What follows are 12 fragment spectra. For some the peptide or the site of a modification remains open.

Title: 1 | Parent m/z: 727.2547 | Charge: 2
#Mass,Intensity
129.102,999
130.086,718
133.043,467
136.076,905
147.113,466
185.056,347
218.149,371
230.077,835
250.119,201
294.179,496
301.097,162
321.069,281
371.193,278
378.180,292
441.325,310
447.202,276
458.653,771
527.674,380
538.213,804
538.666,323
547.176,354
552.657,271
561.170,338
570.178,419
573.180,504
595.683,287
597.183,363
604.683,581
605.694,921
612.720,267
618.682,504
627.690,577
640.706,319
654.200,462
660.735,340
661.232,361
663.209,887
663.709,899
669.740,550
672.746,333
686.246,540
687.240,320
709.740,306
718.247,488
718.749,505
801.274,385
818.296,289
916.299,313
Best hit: DNYGELADC(+57.02)C(+57.02)AK with a calcium ion in place of two protons (+37.947 Da); the site is not settled
Chance of being right: 90%
Matched peaks: {"129.102": "y1-H2O", "130.086": "y1-NH3", "133.043": "immonium C(cam)", "136.076": "immonium Y", "147.113": "y1", "218.149": "y2", "230.077": "b2", "378.180": "y3", "538.213": "y4", "612.720": "y10++", "660.735": "y11-H2O++", "661.232": "y11-NH3++", "669.740": "y11++", "718.247": "precursor-H2O++", "718.749": "precursor-H2O++ M+1", "801.274": "b7", "916.299": "b8"}

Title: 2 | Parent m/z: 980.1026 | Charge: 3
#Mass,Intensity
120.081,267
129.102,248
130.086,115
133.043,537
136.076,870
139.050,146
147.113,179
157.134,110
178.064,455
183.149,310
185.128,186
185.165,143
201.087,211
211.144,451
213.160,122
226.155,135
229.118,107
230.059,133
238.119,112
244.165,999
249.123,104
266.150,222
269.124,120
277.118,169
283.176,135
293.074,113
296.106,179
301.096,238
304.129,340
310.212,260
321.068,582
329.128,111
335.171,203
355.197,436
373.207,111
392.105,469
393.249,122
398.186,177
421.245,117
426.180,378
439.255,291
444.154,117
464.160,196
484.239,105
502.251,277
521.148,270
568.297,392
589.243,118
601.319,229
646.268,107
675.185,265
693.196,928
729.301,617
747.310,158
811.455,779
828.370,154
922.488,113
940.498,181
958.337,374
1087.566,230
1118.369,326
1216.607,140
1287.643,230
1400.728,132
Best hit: C(+57.02)C(+57.02)AEGDPPAC(+57.02)YGTVLAEFQ(+0.98)PLVEEPK
Chance of being right: 99%
PTMs: carbamidomethylation on C1, carbamidomethylation on C2, carbamidomethylation on C10 and deamidation on Q19; Cleavages seen: 17 of 25; Stretches of unproven order: G5-D6, P7-A9, Y11-V14, P20-L21
Matched peaks: {"120.081": "immonium F", "129.102": "y1-H2O", "130.086": "y1-NH3", "133.043": "a1", "136.076": "immonium Y", "147.113": "y1", "157.134": "internal-LA-CO", "183.149": "internal-PL-CO", "185.128": "internal-LA", "185.165": "internal-VL-CO", "201.087": "internal-AE", "211.144": "internal-PL", "213.160": "internal-VL", "226.155": "y2-H2O", "229.118": "internal-VE", "244.165": "y2", "249.123": "internal-EF-CO", "266.150": "internal-PPA", "277.118": "internal-EF", "293.074": "a2", "310.212": "internal-PLV", "321.068": "b2", "329.128": "internal-PAC(+57.02)", "355.197": "y3-H2O", "373.207": "y3", "392.105": "b3", "426.180": "internal-PPAC(+57.02)", "439.255": "internal-Q(+0.98)PLV", "484.239": "y4-H2O", "502.251": "y4", "521.148": "b4", "568.297": "internal-PLVEE", "589.243": "internal-PPAC(+57.02)Y", "601.319": "y5", "646.268": "internal-PPAC(+57.02)YG", "675.185": "b6-H2O", "693.196": "b6", "811.455": "y7", "922.488": "y8-H2O", "940.498": "y8", "958.337": "b9", "1087.566": "y9", "1118.369": "b10", "1216.607": "y10", "1287.643": "y11", "1400.728": "y12"}

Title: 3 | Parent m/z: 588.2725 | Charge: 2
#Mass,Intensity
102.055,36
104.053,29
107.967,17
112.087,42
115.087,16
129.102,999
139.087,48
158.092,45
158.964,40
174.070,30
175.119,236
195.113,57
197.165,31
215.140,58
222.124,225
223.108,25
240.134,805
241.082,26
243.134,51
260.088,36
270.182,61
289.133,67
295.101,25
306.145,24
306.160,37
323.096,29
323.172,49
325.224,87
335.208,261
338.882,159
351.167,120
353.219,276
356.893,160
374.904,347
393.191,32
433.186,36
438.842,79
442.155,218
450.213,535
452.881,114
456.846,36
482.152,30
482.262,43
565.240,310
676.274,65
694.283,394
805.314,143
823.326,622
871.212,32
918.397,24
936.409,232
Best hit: EKIEEN(-17.03)GSMR
Chance of being right: 75%
Matched peaks: {"102.055": "a1", "104.053": "immonium M", "112.087": "immonium R-NH3", "158.092": "y1-NH3", "175.119": "y1", "240.134": "b2-H2O", "289.133": "y2-NH3", "306.160": "y2", "353.219": "b3-H2O", "393.191": "y3", "433.186": "y4-NH3", "450.213": "y4", "482.262": "b4-H2O", "676.274": "y6", "805.314": "y7", "918.397": "y8"}

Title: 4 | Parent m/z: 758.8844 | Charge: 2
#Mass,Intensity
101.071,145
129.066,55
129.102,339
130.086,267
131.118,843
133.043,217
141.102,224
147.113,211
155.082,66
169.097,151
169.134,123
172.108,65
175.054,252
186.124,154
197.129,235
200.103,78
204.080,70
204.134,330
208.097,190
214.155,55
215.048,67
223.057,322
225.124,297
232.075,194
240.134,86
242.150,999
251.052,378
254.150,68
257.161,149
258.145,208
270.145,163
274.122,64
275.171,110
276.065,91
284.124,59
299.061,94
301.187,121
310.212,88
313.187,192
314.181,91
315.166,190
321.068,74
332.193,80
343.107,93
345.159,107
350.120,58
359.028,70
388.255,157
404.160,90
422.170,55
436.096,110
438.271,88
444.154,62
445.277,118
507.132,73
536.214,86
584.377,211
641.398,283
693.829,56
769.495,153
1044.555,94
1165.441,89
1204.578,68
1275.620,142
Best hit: LQAC(+57.02)C(+57.02)DK(+57.02)PVLQK
Chance of being right: 65%
Matched peaks: {"101.071": "immonium Q", "129.102": "y1-H2O", "130.086": "y1-NH3", "133.043": "immonium C(cam)", "147.113": "y1", "214.155": "a2", "225.124": "b2-NH3", "242.150": "b2", "257.161": "y2-H2O", "258.145": "y2-NH3", "275.171": "y2", "310.212": "internal-PVL", "313.187": "b3", "388.255": "y3", "436.096": "internal-C(+57.02)C(+57.02)D", "438.271": "internal-PVLQ", "507.132": "internal-AC(+57.02)C(+57.02)D", "584.377": "y5", "693.829": "y11-NH3++", "769.495": "y6", "1044.555": "y8", "1204.578": "y9", "1275.620": "y10"}

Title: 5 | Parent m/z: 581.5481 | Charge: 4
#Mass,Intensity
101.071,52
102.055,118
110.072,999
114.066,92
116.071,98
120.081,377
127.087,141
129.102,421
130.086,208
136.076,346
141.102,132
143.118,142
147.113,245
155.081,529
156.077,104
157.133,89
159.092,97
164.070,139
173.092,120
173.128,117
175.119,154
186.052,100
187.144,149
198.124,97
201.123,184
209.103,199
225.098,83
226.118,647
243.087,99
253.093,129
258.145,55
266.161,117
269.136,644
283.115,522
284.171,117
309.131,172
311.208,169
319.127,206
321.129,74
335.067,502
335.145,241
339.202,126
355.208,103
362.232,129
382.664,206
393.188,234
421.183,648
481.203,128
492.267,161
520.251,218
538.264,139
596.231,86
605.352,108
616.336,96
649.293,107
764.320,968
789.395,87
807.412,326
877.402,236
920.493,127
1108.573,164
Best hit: (+26.02)-AADHVEDLPGALSTLSDLHAHK
Chance of being right: 80%
Matched peaks: {"102.055": "immonium E", "110.072": "immonium H", "129.102": "y1-H2O", "130.086": "y1-NH3", "141.102": "a2", "147.113": "y1", "226.118": "internal-PGA", "266.161": "y2-H2O", "284.171": "y2", "339.202": "internal-LPGA", "355.208": "y3", "382.664": "b7++", "393.188": "a4", "421.183": "b4", "481.203": "internal-DHVE", "492.267": "y4", "520.251": "b5", "605.352": "y5", "649.293": "b6", "764.320": "b7", "789.395": "y7-H2O", "807.412": "y7", "877.402": "b8", "920.493": "y8", "1108.573": "y10"}

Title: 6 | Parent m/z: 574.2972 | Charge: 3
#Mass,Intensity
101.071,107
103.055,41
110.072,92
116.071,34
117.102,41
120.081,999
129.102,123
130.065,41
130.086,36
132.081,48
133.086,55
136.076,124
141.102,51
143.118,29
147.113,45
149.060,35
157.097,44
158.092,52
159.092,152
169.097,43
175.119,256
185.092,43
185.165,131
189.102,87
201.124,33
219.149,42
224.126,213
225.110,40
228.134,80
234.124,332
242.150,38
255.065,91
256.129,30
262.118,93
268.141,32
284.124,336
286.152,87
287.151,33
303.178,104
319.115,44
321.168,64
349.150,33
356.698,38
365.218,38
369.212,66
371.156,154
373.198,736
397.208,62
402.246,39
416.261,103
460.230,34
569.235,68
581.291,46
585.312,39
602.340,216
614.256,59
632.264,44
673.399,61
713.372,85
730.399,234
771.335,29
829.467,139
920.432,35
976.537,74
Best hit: (+57.02)-GFSPADIFVQWLQR
Chance of being right: 70%
Matched peaks: {"101.071": "immonium Q", "120.081": "immonium F", "141.102": "internal-PA-CO", "157.097": "internal-SP-CO", "158.092": "y1-NH3", "159.092": "immonium W", "169.097": "internal-PA", "175.119": "y1", "185.092": "internal-SP", "228.134": "internal-VQ", "234.124": "a2", "242.150": "internal-LQ", "256.129": "internal-SPA", "262.118": "b2", "284.124": "internal-PAD", "286.152": "y2-NH3", "303.178": "y2", "349.150": "b3", "371.156": "internal-SPAD", "397.208": "internal-PADI", "416.261": "y3", "585.312": "y4-NH3", "602.340": "y4", "614.256": "b6-H2O", "632.264": "b6", "713.372": "y5-NH3", "730.399": "y5", "829.467": "y6", "976.537": "y7"}

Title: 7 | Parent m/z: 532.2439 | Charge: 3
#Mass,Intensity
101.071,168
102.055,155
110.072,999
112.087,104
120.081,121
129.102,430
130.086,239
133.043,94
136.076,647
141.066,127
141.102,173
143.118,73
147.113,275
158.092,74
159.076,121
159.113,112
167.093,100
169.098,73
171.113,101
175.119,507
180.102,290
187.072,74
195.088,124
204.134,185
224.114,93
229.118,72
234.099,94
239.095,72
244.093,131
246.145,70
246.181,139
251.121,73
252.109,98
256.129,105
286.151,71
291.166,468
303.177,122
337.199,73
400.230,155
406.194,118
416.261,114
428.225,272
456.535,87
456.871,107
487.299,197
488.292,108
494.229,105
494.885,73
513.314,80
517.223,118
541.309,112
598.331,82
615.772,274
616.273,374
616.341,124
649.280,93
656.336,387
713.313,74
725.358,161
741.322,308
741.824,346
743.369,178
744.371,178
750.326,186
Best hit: IGGHGGEYGEEALQR + a sodium ion in place of a proton (+21.982 Da) (site open)
Chance of being right: 90%
Matched peaks: {"101.071": "immonium Q", "102.055": "immonium E", "110.072": "immonium H", "112.087": "immonium R-NH3", "136.076": "immonium Y", "143.118": "a2", "158.092": "y1-NH3", "171.113": "b2", "175.119": "y1", "244.093": "internal-GGE", "252.109": "internal-GGH", "286.151": "y2-NH3", "303.177": "y2", "416.261": "y3", "456.535": "y12+++", "456.871": "y12+++ M+1", "487.299": "y4", "494.229": "y8++", "598.331": "y5-H2O", "615.772": "y11++", "616.273": "y11++ M+1", "616.341": "y5", "741.322": "y14++", "741.824": "y14++ M+1"}

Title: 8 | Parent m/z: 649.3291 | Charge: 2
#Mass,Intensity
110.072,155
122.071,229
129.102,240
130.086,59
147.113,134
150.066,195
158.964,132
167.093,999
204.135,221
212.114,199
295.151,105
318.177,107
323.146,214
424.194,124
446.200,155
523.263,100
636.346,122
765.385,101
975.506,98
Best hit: (+57.02)-HQTVLENTNGK
Chance of being right: 55%
Alternatives: H(+57.02)QTVLENTNGK - 15%
Positional isomers that this scan does not fully resolve.
Matched peaks for the leading candidate: {"110.072": "immonium H", "129.102": "y1-H2O", "130.086": "y1-NH3", "147.113": "y1", "167.093": "a1", "204.135": "y2", "295.151": "a2", "318.177": "y3", "323.146": "b2", "424.194": "b3", "523.263": "b4", "636.346": "b5", "765.385": "b6", "975.506": "y9"}

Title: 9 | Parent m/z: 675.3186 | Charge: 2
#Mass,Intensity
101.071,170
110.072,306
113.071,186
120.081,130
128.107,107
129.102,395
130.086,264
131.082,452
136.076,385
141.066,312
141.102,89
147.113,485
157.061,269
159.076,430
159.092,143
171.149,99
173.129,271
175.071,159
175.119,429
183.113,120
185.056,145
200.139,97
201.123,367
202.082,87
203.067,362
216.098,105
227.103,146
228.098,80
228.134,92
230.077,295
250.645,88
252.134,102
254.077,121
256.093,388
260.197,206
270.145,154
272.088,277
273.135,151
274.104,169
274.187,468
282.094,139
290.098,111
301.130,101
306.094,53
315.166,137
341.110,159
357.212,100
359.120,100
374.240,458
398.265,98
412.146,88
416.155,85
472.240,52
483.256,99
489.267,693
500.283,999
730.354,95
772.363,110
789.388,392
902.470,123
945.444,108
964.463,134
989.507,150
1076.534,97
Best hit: ASDSSINWN(+0.98)NLK
Chance of being right: 98%
PTMs: deamidation on N9; Cleavages seen: 9 of 11; Stretches of unproven order: A1-S2, N7-W8
Matched peaks: {"129.102": "y1-H2O", "130.086": "y1-NH3", "131.082": "a2", "141.066": "b2-H2O", "147.113": "y1", "159.076": "b2", "159.092": "immonium W", "256.093": "b3-H2O", "260.197": "y2", "272.088": "internal-SDS-H2O", "274.104": "b3", "290.098": "internal-SDS", "315.166": "internal-SIN", "357.212": "y3-NH3", "374.240": "y3", "416.155": "internal-NWN(+0.98)", "472.240": "y4-NH3", "489.267": "y4", "772.363": "y6-NH3", "789.388": "y6", "902.470": "y7", "989.507": "y8", "1076.534": "y9"}

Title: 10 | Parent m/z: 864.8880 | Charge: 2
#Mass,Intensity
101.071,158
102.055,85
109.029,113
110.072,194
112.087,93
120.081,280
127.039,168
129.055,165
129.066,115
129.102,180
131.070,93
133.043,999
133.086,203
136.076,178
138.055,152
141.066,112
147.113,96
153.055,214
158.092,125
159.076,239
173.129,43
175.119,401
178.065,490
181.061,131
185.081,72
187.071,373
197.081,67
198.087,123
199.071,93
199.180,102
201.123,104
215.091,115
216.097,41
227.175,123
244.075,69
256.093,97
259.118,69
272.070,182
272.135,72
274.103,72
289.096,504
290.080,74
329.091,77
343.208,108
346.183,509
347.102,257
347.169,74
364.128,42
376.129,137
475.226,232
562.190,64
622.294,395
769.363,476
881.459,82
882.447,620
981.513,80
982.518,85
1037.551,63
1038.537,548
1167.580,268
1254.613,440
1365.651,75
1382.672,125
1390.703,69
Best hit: GEC(+57.02)QSEGVLFFQ(+0.98)GNR
Chance of being right: 85%
Alternatives: GEC(+57.02)QSEGVLFFQGN(+0.98)R - 10%
Positional isomers that this scan does not fully resolve.
PTMs: carbamidomethylation on C3 and deamidation on Q12; Cleavages seen: 12 of 14; Stretches of unproven order: G1-E2, G13-N14
Matched peaks for the leading candidate: {"101.071": "immonium Q", "102.055": "immonium E", "112.087": "immonium R-NH3", "120.081": "immonium F", "133.043": "immonium C(cam)", "158.092": "y1-NH3", "159.076": "a2", "175.119": "y1", "187.071": "b2", "198.087": "internal-QS-H2O", "216.097": "internal-QS", "256.093": "internal-SEG-H2O", "272.070": "internal-EC(+57.02)-H2O", "272.135": "y2-NH3", "274.103": "internal-SEG", "289.096": "internal-C(+57.02)Q", "290.080": "internal-EC(+57.02)", "329.091": "b3-H2O", "346.183": "y3", "347.102": "b3", "376.129": "internal-C(+57.02)QS", "475.226": "y4", "562.190": "b5", "622.294": "y5", "769.363": "y6", "882.447": "y7", "981.513": "y8", "982.518": "y8 M+1", "1038.537": "y9", "1167.580": "y10", "1254.613": "y11", "1365.651": "y12-NH3", "1382.672": "y12"}

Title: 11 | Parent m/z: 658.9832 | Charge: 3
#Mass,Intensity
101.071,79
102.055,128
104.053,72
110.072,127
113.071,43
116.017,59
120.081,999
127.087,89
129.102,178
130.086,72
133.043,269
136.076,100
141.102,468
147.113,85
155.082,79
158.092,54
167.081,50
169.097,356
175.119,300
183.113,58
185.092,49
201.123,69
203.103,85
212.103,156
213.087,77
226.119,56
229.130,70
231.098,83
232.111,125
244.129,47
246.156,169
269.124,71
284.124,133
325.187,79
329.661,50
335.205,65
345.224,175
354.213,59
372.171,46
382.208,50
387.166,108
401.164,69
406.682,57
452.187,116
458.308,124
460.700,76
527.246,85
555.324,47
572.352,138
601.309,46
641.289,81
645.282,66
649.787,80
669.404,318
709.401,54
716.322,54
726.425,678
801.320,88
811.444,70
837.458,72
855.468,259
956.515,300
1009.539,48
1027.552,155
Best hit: (+26.02)-AADKDNC(+57.02)FATEGPNLVAR
Chance of being right: 90%
PTMs: an acetaldehyde adduct on the N-terminus and carbamidomethylation on C7; Cleavages seen: 15 of 17; Stretches of unproven order: A1-A2, K4-D5
Matched peaks: {"102.055": "immonium E", "120.081": "immonium F", "127.087": "internal-GP-CO", "133.043": "immonium C(cam)", "141.102": "a2", "155.082": "internal-GP", "158.092": "y1-NH3", "169.097": "b2", "175.119": "y1", "203.103": "internal-TE-CO", "212.103": "internal-PN", "213.087": "internal-TE-H2O", "229.130": "y2-NH3", "231.098": "internal-TE", "244.129": "internal-DK", "246.156": "y2", "269.124": "internal-GPN", "284.124": "b3", "325.187": "internal-PNL", "335.205": "y6++", "345.224": "y3", "382.208": "internal-GPNL", "401.164": "b7++", "458.308": "y4", "527.246": "b5", "555.324": "y5-NH3", "572.352": "y5", "641.289": "b6", "669.404": "y6", "709.401": "y7-NH3", "726.425": "y7", "801.320": "b7", "837.458": "y8-H2O", "855.468": "y8", "956.515": "y9", "1009.539": "y10-H2O", "1027.552": "y10"}

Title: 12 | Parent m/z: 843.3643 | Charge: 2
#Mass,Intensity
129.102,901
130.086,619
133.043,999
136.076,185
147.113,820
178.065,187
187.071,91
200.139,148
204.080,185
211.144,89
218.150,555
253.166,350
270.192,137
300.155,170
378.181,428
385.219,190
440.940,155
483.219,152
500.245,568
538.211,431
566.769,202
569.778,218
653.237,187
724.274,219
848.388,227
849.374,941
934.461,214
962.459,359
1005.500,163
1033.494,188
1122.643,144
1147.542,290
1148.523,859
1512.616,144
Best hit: LRDN(+0.98)YGELADC(+57.02)C(+57.02)AK
Chance of being right: 99%
PTMs: deamidation on N4, carbamidomethylation on C11 and carbamidomethylation on C12; Cleavages seen: 10 of 13; Stretches of unproven order: L1-R2, Y5-E7
Matched peaks: {"129.102": "y1-H2O", "130.086": "y1-NH3", "133.043": "immonium C(cam)", "136.076": "immonium Y", "147.113": "y1", "187.071": "internal-GE", "200.139": "y2-H2O", "218.150": "y2", "253.166": "b2-NH3", "270.192": "b2", "300.155": "internal-GEL", "378.181": "y3", "385.219": "b3", "483.219": "b4-NH3", "500.245": "b4", "538.211": "y4", "653.237": "y5", "724.274": "y6", "849.374": "b7", "934.461": "a8", "962.459": "b8", "1005.500": "a9", "1033.494": "b9", "1148.523": "b10"}

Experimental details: organism=Rattus norvegicus. For digestion, trypsin was used.